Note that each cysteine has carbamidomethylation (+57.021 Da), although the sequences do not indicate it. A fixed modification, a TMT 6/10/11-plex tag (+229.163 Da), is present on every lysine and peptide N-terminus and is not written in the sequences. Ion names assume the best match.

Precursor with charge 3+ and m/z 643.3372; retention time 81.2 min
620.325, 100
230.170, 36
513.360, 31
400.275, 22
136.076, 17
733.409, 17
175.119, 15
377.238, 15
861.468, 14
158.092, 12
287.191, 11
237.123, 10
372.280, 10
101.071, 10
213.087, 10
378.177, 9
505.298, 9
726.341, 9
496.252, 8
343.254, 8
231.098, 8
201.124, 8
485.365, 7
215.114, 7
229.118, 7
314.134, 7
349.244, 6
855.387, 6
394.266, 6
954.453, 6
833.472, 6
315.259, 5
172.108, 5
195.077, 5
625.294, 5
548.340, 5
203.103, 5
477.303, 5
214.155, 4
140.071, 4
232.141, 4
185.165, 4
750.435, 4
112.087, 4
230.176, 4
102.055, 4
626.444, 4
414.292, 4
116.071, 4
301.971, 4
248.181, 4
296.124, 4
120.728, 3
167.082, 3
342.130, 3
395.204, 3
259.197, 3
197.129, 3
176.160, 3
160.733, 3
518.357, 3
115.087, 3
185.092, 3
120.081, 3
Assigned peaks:
175.119 → y1 +R
232.141 → y2 +G
395.204 → y3 +Y
496.252 → y4 +T
625.294 → y5 +E
726.341 → y6 +T
855.387 → y7 +E
954.453 → y8 +V
377.238 → b1 +F
505.298 → b2 +Q
620.325 → b3 +D
733.409 → b4 +I
861.468 → b5 +Q
158.092 → y1-NH3
215.114 → y2-NH3
378.177 → y3-NH3
349.244 → a1
477.303 → a2
833.472 → a5
201.124 → internal DI-CO
203.103 → internal ET-CO
213.087 → internal ET-H2O
229.118 → internal DI
231.098 → internal ET
101.071 → imm(Q)
102.055 → imm(E)
112.087 → imm(R-NH3)
120.081 → imm(F)
136.076 → imm(Y)
230.170 → intact tag
Peptide matches:
* FQDIQIVETETYGR (99%)
Modifications: only the fixed ones | Molecular formula: C83[13C]4H135N20[15N]O28 | Monoisotopic mass: 1926.9890 Da | Share of listed intensity explained: 64% | Taxon: Drosophila melanogaster | Precursor neutral mass: 1926.990 Da

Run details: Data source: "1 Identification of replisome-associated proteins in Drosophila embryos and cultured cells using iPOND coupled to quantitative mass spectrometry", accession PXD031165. Species of origin: Drosophila melanogaster. The sample: material: whole embryos; time: 3-5 h after egg laying (post-MZT); extract: iPOND streptavidin pull-down of EdU-labelled nascent chromatin; multiplexed conditions: EdU pulse and thymidine chase replicates. The peptides result from digestion with trypsin. Fragmentation was carried out by HCD.